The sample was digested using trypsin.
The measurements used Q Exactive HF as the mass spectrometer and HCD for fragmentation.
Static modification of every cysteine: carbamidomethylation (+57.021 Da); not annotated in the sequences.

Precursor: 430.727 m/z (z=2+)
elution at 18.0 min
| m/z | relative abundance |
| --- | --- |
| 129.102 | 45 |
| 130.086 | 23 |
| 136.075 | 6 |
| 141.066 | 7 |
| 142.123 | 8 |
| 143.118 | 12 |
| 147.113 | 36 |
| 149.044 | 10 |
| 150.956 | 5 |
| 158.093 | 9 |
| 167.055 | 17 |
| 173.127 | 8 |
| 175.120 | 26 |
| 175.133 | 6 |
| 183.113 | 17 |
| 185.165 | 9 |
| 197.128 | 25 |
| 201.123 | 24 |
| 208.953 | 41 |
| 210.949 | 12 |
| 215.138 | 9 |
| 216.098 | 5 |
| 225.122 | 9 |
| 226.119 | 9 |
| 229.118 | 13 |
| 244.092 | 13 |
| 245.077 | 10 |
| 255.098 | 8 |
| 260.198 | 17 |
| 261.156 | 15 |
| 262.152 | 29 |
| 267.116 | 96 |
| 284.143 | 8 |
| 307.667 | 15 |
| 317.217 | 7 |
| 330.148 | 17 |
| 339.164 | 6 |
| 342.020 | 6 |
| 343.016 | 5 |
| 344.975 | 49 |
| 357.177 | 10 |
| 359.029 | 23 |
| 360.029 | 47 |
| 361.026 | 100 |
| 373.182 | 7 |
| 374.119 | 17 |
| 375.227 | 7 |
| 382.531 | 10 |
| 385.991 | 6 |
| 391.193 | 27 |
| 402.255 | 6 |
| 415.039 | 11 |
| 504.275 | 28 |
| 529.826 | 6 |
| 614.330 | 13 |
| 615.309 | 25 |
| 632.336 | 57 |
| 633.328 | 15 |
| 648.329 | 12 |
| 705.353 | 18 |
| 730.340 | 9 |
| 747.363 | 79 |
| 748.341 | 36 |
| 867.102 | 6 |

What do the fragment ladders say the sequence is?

The precursor at m/z 430.727 with charge 2+ has a neutral mass of 859.439 Da.

Series: y; read from: C-terminus; start: water plus a proton (19.018):
y1 175.120: +156.102 = R
y2 262.152: +87.032 = S
y3 391.193: +129.041 = E
y4 504.275: +113.082 = L/I
y5 632.336: +128.061 = Q
y6 747.363: +115.027 = D
From the end of the y ladder to the whole peptide (MH+): 113.08 = L/I

Take a proton (1.007) as the start and read the b series from the N-terminus:
b2 229.118: +228.111 = a gap consistent with D + L/I, or E + V, or M + P
b3 357.177: +128.059 = Q

The matching sequence is IDQLESR, which has a calculated mass of 859.440 Da. The ladders do not distinguish L from I.

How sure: almost certain
Matched peaks:
158.093 y1-NH3
175.120 y1
201.123 a2
229.118 b2
262.152 y2
307.667 y5-H2O++
339.164 b3-H2O
357.177 b3
373.182 y3-H2O
391.193 y3
504.275 y4
614.330 y5-H2O
615.309 y5-NH3
632.336 y5
730.340 y6-NH3
747.363 y6